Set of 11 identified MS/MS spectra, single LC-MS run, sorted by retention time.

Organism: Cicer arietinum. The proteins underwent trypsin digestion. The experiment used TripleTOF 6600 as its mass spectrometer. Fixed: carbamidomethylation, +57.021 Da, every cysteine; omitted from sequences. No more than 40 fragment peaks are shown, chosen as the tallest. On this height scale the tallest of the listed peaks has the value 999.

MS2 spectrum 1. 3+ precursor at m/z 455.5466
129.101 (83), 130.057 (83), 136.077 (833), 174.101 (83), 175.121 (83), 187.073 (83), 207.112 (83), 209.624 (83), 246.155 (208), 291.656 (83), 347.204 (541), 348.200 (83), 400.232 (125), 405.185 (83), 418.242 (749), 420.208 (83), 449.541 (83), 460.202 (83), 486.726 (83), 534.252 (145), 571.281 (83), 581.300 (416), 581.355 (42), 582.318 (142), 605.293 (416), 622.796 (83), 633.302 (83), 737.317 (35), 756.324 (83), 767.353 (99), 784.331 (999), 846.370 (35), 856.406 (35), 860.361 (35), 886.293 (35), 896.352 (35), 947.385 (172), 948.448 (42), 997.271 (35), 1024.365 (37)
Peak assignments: 175.121 y1 +R, 246.155 y2 +A, 347.204 y3 +T, 418.242 y4 +A, 209.624 y4 2+, 581.300 y5 +Y, 784.331 b7, 947.385 b8 +Y, 400.232 y4-H2O, 449.541 prec-H2O 3+, 187.073 int(EG), 136.077 imm Y
Likeliest peptide: M[Oxidation]AHLEGEYATAR, fairly high, 85%
Theoretical neutral mass: 1363.6190 Da
Mass error: -0.8 ppm
Protein: (S)-2-hydroxy-acid oxidase (LOC101506877, A0A1S2YHL1)

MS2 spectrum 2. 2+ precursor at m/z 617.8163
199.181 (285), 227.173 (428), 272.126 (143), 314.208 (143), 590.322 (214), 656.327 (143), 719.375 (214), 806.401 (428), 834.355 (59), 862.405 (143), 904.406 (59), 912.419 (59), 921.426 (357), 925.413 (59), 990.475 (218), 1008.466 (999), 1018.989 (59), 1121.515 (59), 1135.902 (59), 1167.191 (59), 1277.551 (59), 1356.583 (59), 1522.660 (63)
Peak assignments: 590.322 y5, 719.375 y6 +E, 806.401 y7 +S, 921.426 y8 +D, 1008.466 y9 +S, 227.173 b2 +LL, 314.208 b3 +S, 904.406 y8-NH3, 199.181 a2
Likeliest peptide: LLSDSESTQVR, high, 99%
Theoretical neutral mass: 1233.6201 Da
Mass error: -1.7 ppm
Protein: Vacuolar protein sorting-associated protein 51 homolog (LOC101499969, A0A1S2XTS6)

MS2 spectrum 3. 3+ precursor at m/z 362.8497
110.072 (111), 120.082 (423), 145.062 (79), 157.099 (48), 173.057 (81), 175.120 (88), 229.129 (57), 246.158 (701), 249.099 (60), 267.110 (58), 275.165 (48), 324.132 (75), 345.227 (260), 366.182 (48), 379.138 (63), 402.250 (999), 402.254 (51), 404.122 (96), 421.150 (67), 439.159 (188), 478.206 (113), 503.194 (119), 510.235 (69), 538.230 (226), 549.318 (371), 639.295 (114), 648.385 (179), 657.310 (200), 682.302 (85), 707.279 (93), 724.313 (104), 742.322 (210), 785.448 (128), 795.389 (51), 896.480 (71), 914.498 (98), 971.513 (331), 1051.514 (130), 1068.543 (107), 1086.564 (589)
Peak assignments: 175.120 y1 +R, 246.158 y2 +A, 345.227 y3 +V, 402.250 y4 +G, 549.318 y5 +F, 275.165 y5 2+, 648.385 y6 +V, 785.448 y7 +H, 914.498 y8 +E, 971.513 y9 +G, 173.057 b2 +DG, 439.159 b4 +EH, 538.230 b5 +V, 742.322 b7 +FG, 229.129 y2-NH3, 896.480 y8-H2O, 421.150 b4-H2O, 724.313 b7-H2O, 145.062 a2, 510.235 a5, 157.099 int(GV), 249.099 int(EH-H2O), 267.110 int(EH), 324.132 int(GEH), 366.182 int(EHV), 110.072 imm H, 120.082 imm F
Likeliest peptide: DGEHVFGVAR, high, 99%
Theoretical neutral mass: 1085.5254 Da
Mass error: +1.7 ppm
Protein: 40S ribosomal protein S14 (LOC101489775, A0A1S2XCX9)

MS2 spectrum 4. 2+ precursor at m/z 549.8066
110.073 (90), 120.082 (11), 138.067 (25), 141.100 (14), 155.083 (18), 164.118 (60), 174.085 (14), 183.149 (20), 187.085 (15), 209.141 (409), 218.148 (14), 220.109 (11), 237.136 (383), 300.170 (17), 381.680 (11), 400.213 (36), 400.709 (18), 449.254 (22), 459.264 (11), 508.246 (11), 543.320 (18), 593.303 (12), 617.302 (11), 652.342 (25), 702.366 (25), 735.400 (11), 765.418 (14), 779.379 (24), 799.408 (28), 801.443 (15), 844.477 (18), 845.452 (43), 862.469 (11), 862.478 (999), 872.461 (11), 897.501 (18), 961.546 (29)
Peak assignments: 652.342 y6, 862.478 y8 +PI, 961.546 y9 +V, 237.136 b2 +HV, 845.452 y8-NH3, 209.141 a2, 110.073 imm H, 120.082 imm F
Likeliest peptide: HVPITFAGTR, fairly high, 90%
Theoretical neutral mass: 1097.5982 Da
Mass error: +0.4 ppm
Protein: 4-hydroxy-4-methyl-2-oxoglutarate aldolase (LOC101509157, A0A1S2XSD3)

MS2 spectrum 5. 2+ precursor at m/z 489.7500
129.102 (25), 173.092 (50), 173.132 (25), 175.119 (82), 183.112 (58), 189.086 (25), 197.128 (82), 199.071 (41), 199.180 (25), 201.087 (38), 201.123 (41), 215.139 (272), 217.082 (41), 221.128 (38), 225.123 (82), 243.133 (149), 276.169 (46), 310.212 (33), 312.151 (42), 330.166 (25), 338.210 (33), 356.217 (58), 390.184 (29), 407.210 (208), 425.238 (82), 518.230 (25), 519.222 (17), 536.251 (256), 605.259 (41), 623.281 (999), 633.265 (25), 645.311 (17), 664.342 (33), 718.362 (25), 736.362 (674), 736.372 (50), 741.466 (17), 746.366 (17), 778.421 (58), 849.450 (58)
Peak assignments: 175.119 y1 +R, 276.169 y2 +T, 407.210 y3 +M, 536.251 y4 +E, 623.281 y5 +S, 312.151 y5 2+, 736.362 y6 +I, 849.450 y7 +L, 243.133 b2 +EL, 356.217 b3 +I, 390.184 y3-NH3, 518.230 y4-H2O, 519.222 y4-NH3, 605.259 y5-H2O, 718.362 y6-H2O, 225.123 b2-H2O, 338.210 b3-H2O, 425.238 b4-H2O, 215.139 a2, 183.112 int(IS-H2O), 189.086 int(SE-CO), 199.071 int(SE-H2O), 201.123 int(IS), 217.082 int(SE), 330.166 int(ISE)
Likeliest peptide: ELISEMTR, high, 99%
Theoretical neutral mass: 977.4852 Da
Mass error: +0.3 ppm
Protein: Naringenin,2-oxoglutarate 3-dioxygenase (LOC101492596, A0A1S2YSV0)

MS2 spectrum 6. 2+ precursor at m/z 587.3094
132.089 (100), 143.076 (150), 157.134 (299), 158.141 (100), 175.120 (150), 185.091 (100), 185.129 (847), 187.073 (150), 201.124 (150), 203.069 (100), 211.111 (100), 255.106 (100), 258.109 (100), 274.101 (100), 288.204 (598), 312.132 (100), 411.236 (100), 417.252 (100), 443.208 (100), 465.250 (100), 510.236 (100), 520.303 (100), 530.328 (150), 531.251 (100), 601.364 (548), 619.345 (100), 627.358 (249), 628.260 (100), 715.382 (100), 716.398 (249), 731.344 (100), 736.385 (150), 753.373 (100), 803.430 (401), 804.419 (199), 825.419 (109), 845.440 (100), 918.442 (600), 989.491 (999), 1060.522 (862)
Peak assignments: 175.120 y1 +R, 288.204 y2 +L, 417.252 y3 +E, 530.328 y4 +I, 601.364 y5 +A, 716.398 y6 +D, 803.430 y7 +S, 918.442 y8 +D, 989.491 y9 +A, 1060.522 y10 +A, 185.129 b2 +IA, 157.134 a2, 187.073 int(AD), 203.069 int(DS), 258.109 int(AAD)
Likeliest peptide: IAADSDAIELR, high, 99%
Theoretical neutral mass: 1172.6037 Da
Mass error: +0.5 ppm
Protein: ribose-phosphate diphosphokinase (LOC101508816, A0A1S2XIA9)

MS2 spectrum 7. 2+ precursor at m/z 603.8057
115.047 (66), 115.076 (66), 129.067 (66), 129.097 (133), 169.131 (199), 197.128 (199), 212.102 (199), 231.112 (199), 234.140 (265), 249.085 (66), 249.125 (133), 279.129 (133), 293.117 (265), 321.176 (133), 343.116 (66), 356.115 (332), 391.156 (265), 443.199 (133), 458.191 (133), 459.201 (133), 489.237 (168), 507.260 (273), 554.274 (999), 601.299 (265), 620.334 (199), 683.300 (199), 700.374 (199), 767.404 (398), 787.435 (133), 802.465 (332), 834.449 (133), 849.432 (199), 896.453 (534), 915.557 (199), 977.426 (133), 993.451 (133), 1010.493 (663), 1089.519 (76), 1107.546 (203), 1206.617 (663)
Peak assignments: 321.176 y3 +SSK, 507.260 y4 +W, 620.334 y5 +I, 767.404 y6 +F, 896.453 y7 +E, 1010.493 y8 +N, 1107.546 y9 +P, 554.274 y9 2+, 197.128 b2 +VP, 700.374 b6, 489.237 y4-H2O, 993.451 y8-NH3, 1089.519 y9-H2O, 169.131 a2, 1206.617 prec, 212.102 int(PN), 601.299 int(PNEFI)
Likeliest peptide: VPNEFIWSSK, fairly high, 90%
Theoretical neutral mass: 1205.6081 Da
Mass error: -9.3 ppm
Protein: Gibberellin 20 oxidase 2-like (LOC101492898, A0A1S2YFP0)

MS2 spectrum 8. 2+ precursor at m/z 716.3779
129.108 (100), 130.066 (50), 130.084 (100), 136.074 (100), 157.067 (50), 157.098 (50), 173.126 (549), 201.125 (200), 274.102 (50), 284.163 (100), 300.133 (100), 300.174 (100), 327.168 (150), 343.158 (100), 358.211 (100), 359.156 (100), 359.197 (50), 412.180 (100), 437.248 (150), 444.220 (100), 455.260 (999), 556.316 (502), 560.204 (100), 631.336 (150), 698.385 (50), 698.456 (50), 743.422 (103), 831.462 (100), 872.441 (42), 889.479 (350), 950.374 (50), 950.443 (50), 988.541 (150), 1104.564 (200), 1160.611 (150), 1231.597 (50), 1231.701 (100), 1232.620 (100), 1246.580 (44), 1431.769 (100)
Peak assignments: 358.211 y3 +PNK, 455.260 y4 +P, 556.316 y5 +T, 889.479 y8 +FSV, 988.541 y9 +V, 1160.611 y11 +GD, 201.125 b2 +SI, 444.220 b5 +AGD, 130.084 y1-NH3, 872.441 y8-NH3, 173.126 a2
Likeliest peptide: SIAGDVFSVTPPNK, high, 99%
Theoretical neutral mass: 1430.7405 Da
Mass error: +0.5 ppm
Protein: 5'-nucleotidase domain-containing protein 4 (LOC101508908, A0A1S3EC57)

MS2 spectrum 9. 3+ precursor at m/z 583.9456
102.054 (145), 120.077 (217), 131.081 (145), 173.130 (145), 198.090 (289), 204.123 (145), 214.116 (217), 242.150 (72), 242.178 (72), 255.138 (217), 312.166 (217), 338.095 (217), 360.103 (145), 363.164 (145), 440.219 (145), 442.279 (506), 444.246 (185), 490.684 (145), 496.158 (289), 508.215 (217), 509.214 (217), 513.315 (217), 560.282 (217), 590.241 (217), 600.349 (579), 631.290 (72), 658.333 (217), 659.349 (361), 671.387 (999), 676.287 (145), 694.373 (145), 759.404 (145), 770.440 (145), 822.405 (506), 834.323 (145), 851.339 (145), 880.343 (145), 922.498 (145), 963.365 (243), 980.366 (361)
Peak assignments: 442.279 y4, 513.315 y5 +A, 600.349 y6 +S, 671.387 y7 +A, 214.116 b2 +VN, 851.339 b7, 312.166 y3-NH3, 963.365 b8-NH3, 242.150 int(AIG), 102.054 imm E
Likeliest peptide: VNTCDFNEVASAIGPR, fairly high, 90%
Theoretical neutral mass: 1748.8152 Da
Mass error: -0.1 ppm
Protein: Cystathionine beta-lyase, chloroplastic (LOC101495762, A0A1S2Z441)

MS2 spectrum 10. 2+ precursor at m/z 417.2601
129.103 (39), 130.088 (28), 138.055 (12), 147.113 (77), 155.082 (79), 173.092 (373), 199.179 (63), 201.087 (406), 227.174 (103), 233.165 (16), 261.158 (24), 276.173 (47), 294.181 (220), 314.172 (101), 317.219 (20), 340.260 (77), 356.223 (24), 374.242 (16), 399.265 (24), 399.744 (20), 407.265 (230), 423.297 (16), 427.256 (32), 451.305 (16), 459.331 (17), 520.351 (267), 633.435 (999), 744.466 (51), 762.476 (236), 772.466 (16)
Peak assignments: 147.113 y1 +K, 294.181 y2 +F, 407.265 y3 +I, 520.351 y4 +I, 633.435 y5 +L, 317.219 y5 2+, 762.476 y6 +E, 201.087 b2 +AE, 314.172 b3 +L, 427.256 b4 +I, 129.103 y1-H2O, 130.088 y1-NH3, 276.173 y2-H2O, 744.466 y6-H2O, 173.092 a2, 199.179 int(LI-CO), 227.174 int(LI), 233.165 int(IF-CO), 261.158 int(IF), 340.260 int(LII), 374.242 int(IIF)
Likeliest peptide: AELIIFK, high, 99%
Theoretical neutral mass: 832.5058 Da
Mass error: -0.2 ppm
Protein: 3-hydroxyisobutyryl-CoA hydrolase (LOC101498073, A0A1S3E852)

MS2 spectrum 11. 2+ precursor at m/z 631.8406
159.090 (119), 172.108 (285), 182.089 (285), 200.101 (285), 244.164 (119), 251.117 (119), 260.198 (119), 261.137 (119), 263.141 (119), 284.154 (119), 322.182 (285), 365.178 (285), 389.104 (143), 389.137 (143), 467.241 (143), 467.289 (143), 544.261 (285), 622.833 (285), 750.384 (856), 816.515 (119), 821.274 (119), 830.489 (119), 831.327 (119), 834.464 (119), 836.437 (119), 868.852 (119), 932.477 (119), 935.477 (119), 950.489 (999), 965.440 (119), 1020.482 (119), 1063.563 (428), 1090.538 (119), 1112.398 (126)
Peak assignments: 322.182 y2 +FR, 750.384 y6, 950.489 y8 +SL, 1063.563 y9 +L, 200.101 b2 +QA, 932.477 y8-H2O, 467.241 y8-NH3 2+, 182.089 b2-H2O, 172.108 a2, 622.833 prec-H2O 2+
Likeliest peptide: QALSLDEALFR, fairly high, 90%
Theoretical neutral mass: 1261.6667 Da
Mass error: -0.0 ppm
Protein: Uncharacterized protein LOC101513851 (LOC101513851, A0A1S3DYR8)